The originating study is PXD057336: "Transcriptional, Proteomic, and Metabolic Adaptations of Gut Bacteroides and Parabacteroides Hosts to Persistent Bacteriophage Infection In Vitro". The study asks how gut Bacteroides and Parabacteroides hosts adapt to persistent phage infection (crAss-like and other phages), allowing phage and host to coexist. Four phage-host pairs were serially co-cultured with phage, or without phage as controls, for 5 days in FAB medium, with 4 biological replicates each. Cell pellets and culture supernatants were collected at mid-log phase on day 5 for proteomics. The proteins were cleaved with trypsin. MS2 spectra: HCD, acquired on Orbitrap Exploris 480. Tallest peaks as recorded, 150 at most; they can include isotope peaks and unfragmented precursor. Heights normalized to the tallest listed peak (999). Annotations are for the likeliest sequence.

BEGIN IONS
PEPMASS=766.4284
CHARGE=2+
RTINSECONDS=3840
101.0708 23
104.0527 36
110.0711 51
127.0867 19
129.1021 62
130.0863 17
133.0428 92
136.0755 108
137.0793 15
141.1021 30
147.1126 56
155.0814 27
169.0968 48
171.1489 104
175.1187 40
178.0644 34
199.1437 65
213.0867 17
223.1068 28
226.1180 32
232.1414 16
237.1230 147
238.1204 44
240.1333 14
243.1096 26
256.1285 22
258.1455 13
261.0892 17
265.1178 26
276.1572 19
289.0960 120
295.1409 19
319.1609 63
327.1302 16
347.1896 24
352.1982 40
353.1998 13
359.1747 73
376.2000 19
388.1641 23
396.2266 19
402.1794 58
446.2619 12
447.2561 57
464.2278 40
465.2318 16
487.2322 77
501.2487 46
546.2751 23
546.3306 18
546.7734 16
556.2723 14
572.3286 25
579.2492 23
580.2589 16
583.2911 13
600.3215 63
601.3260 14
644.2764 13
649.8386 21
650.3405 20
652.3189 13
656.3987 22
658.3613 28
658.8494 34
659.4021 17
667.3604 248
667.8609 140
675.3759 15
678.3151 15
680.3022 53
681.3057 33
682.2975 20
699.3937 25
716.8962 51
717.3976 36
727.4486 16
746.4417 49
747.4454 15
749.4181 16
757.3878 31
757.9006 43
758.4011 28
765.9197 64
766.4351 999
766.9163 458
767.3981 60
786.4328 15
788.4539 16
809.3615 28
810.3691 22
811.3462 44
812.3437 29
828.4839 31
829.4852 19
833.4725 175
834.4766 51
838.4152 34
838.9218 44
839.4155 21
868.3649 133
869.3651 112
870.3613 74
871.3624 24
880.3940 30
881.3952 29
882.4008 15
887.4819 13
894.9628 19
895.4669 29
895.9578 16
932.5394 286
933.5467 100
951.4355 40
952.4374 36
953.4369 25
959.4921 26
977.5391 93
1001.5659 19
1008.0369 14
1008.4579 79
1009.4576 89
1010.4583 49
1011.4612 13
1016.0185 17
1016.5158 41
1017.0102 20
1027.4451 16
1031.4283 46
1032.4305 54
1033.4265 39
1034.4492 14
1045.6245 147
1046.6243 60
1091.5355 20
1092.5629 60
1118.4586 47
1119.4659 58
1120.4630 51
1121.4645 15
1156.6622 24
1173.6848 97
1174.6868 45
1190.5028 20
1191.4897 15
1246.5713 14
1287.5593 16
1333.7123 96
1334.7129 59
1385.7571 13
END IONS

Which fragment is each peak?
101.0708 = immonium Q; 129.1021 = y1-H2O; 130.0863 = y1-NH3; 133.0428 = immonium C(cam); 147.1126 = y1; 171.1489 = a2; 199.1437 = b2; 319.1609 = y3; 359.1747 = b3; 388.1641 = int VC(cam)Q; 402.1794 = int C(cam)QI; 447.2561 = y4; 487.2322 = b4; 501.2487 = int VC(cam)QI; 546.3306 = y5; 583.2911 = b5-NH3; 600.3215 = b5; 601.3260 = b5 iso1; 658.3613 = y12-H2O++; 658.8494 = y12-NH3++; 659.4021 = y6; 667.3604 = y12++; 667.8609 = y12++ iso1; 699.3937 = b6; 716.8962 = y13++; 717.3976 = y13++ iso1; 746.4417 = y7; 747.4454 = y7 iso1; 833.4725 = y8; 834.4766 = y8 iso1; 932.5394 = y9; 933.5467 = y9 iso1; 1045.6245 = y10; 1046.6243 = y10 iso1; 1156.6622 = y11-NH3; 1173.6848 = y11; 1174.6868 = y11 iso1; 1333.7123 = y12; 1334.7129 = y12 iso1; 1385.7571 = b13

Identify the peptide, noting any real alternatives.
{"VVC(cam)QIVSSLVKGDK": "99%"}
Apparently also in the isolation window: TLHPDNMAAGPASYGMTDTMGR (3+, m/z 765.33): 175.1187 = y1; 232.1414 = y2; 352.1982 = b3; 464.2278 = y4; 680.3022 = y6; 809.3615 = b7; 811.3462 = y7; 868.3649 = y8; 880.3940 = b8; 951.4355 = b9; 1008.4579 = b10; 1031.4283 = y9; 1118.4586 = y10